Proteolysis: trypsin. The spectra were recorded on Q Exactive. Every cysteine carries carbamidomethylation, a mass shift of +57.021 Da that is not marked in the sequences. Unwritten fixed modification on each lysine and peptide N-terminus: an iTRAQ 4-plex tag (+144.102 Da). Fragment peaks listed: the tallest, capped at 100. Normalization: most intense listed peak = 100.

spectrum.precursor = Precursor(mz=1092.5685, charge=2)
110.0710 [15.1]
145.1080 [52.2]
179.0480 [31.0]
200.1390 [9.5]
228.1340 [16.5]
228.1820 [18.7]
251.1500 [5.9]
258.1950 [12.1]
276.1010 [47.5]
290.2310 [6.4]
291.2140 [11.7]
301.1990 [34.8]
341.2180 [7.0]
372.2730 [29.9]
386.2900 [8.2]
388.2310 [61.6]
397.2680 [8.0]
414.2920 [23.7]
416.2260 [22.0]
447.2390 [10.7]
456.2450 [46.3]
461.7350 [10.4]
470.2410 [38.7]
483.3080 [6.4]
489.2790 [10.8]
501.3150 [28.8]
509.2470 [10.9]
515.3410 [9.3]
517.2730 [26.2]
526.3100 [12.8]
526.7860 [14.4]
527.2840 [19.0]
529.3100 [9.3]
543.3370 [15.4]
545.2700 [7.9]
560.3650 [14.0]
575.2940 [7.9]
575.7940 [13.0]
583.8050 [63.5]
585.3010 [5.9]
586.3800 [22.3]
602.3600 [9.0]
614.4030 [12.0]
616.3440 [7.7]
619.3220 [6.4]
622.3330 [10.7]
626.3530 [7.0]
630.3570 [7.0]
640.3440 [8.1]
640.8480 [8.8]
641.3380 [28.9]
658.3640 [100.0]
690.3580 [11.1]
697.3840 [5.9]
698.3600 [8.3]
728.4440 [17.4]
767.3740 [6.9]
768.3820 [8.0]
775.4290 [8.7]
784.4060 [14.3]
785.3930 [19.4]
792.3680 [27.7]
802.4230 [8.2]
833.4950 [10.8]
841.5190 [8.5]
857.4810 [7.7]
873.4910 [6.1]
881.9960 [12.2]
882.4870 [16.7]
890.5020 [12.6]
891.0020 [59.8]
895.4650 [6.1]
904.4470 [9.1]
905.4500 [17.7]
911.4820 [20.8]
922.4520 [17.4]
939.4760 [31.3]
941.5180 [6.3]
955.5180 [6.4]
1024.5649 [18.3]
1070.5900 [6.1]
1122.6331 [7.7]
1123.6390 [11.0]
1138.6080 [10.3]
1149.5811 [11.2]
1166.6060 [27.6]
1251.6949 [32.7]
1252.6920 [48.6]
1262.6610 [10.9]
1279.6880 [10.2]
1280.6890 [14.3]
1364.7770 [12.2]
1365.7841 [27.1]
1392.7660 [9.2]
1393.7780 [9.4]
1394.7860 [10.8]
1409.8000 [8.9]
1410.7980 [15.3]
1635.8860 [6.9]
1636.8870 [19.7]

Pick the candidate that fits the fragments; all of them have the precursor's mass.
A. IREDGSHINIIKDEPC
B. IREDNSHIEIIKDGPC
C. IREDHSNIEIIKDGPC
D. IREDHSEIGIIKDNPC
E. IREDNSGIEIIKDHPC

Answer: A
Matched b and y ions stand at 17 for A, 6 for B, 6 for C, 6 for D and 6 for E.

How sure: confident, 99%
Fragment assignments: b4 (658.36), b9++ (583.81), cleaved tag (145.11), a10 13C (1252.69), y2 (276.10), a10 (1251.69), b7 (939.48), y1 (179.05), b4-NH3 (641.34), int. IKD (501.32), y5 (792.37), b9 (1166.61), int. KDE (517.27), b2 (414.29), a7 (911.48), b6-NH3 (785.39), y6 (905.45), b7-NH3 (922.45), b3 (543.34), Imm-H (110.07), b8++ (526.79), b10 13C (1280.69), b6-H2O (784.41), b3-NH3 (526.31), b13++ (890.50), b13-NH3++ (882.00), a11 (1364.78), b1 (258.20), int. IIKD (614.40), b9-NH3 (1149.58), b10-NH3 (1262.66), b11 13C2 (1394.79), a9 (1138.61), b10 (1279.69), b11 13C (1393.78), a3 (515.34), b11 (1392.77), b10++ 13C (640.85), b5-NH3 (698.36), b6 (802.42), b10++ (640.34), b2-NH3 (397.27), b9-NH3++ (575.29), int. IKDE (630.36), int. INI (341.22)